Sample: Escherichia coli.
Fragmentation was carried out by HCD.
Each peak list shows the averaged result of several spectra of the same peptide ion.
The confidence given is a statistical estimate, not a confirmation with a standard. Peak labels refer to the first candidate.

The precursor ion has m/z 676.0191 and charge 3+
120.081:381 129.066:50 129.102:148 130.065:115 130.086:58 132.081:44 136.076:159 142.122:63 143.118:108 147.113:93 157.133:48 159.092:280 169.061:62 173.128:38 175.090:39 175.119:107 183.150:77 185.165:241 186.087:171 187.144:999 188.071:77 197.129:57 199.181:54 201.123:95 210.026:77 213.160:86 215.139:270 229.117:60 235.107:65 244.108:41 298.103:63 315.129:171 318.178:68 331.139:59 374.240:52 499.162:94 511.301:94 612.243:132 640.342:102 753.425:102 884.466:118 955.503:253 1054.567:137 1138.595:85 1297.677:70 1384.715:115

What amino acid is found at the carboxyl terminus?
It is lysine (K).

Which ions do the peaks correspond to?
147.113: y1+ +K
374.240: y3+ +NL
511.301: y4+ +H
640.342: y5+ +E
753.425: y6+ +L
884.466: y7+ +M
955.503: y8+ +A
1054.567: y9+ +V
1297.677: y11+ +GW
1384.715: y12+ +S
215.139: b2+ +TL
129.102: y1-H2O+
130.086: y1-NH3+
197.129: b2-H2O+
187.144: a2+
173.128: IS-CO internal
186.087: GQ internal
201.123: IS internal
244.108: GW internal
315.129: GQE internal
331.139: SGW internal
159.092: imm W

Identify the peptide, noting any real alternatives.
TLGQEISGWVAMLEHNLK
Estimated confidence: high, 99%
Runners-up: none in contention

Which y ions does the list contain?
y1, y3, y4, y5, y6, y7, y8, y9, y11 and y12.

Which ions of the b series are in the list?
b2.

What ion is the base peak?
m/z 187.144 represents a2+, namely the first 2 residues (TL), charge 1+, minus CO.

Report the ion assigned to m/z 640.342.
Ion y5+ is the peak at m/z 640.342: the last 5 residues (EHNLK), charge 1+.